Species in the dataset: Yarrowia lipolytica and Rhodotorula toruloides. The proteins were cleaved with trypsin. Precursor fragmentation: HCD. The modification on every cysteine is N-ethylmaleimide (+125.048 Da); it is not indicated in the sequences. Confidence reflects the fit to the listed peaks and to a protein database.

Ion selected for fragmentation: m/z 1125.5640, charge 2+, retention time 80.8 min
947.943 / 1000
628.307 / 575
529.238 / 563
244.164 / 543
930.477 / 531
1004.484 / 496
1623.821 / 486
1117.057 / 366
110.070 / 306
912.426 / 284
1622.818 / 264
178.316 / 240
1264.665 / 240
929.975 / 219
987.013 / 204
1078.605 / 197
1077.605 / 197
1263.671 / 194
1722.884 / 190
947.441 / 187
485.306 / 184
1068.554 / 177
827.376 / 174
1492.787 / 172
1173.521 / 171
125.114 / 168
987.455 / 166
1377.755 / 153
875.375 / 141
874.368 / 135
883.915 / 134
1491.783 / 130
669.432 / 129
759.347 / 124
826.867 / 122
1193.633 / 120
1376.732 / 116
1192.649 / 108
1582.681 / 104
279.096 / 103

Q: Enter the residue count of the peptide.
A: 21 residues.

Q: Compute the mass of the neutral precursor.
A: 2249.113 Da, calculated as (m/z − 1.00728) × 2.

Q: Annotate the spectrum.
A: y2 = 244.164 | y5 = 485.306 | y7 = 669.432 | y11 = 1077.605 | y13 = 1263.671 | y14 = 1376.732 | y15 = 1491.783 | y16 = 1622.818 | y18 2+ = 929.975 | b2 = 279.096 | b4 = 529.238 | b5 = 628.307 | b6 = 759.347 | b7 = 874.368 | b8 = 987.455 | b10 = 1173.521 | b15 2+ = 826.867 | b18 2+ = 947.441 | p-NH3 2+ = 1117.057 | imm H = 110.070 | b15 2+ isotope = 827.376 | b7 isotope = 875.375 | y11 isotope = 1078.605 | y13 isotope = 1264.665 | y15 isotope = 1492.787 | y16 isotope = 1623.821

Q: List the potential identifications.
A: DYIHVMDLADGHVDALGALPK 99%

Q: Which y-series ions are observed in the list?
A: y2, y5, y7, y11, y13, y14, y15, y16 and y18.

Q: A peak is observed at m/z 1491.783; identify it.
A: Peak m/z 1491.783 -> y15: the last 15 residues (DLADGHVDALGALPK), charge 1+.

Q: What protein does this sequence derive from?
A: UDP-glucose 4-epimerase (RHTO0S_03e08086g, A0A061AUA6, Rhodotorula toruloides), residues 256 to 276; it is shared, with other genes numbering 1.

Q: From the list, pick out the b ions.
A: b2, b4, b5, b6, b7, b8, b10, b15 and b18.